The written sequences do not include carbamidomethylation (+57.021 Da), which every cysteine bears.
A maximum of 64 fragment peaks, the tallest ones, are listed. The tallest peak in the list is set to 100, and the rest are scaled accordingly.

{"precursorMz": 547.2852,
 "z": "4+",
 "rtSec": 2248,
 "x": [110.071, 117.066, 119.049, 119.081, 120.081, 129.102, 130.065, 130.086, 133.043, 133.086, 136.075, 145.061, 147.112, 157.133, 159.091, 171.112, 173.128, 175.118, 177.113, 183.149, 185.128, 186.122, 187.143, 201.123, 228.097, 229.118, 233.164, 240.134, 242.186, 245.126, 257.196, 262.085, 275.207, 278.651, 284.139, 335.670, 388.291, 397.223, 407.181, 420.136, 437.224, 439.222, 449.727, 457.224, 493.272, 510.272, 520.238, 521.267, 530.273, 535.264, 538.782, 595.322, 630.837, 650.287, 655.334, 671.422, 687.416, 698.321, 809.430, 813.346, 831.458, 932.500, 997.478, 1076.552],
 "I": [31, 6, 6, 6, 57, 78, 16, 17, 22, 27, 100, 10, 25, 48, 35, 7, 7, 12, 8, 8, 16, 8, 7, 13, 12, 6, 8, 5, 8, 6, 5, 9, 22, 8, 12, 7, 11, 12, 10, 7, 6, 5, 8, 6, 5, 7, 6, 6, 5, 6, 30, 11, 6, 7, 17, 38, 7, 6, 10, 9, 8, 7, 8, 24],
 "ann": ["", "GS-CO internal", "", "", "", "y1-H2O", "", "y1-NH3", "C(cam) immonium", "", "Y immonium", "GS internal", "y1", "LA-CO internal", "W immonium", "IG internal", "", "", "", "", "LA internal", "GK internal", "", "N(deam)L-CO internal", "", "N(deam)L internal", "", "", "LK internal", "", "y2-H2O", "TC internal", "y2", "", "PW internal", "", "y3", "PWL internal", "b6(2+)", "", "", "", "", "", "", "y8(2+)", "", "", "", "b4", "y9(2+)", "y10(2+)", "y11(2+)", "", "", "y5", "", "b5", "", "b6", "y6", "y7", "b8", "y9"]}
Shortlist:
1. YGKWYN(deam)LAIGSTCPWLKK | 98%
Modifications: deamidation on N6
From protein: Protein AMBP (AMBP, P02760)
Position in protein: 41-58
Precursor neutral mass: 2185.112 Da

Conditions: Sample organism: Homo sapiens. Sample conditions: material: urine; clinical group: healthy; extract: protein fraction (ultrafiltration retentate, digested); fraction: fraction 7-9; method: LC-MS/MS, Q Exactive. The fragmentation method was HCD.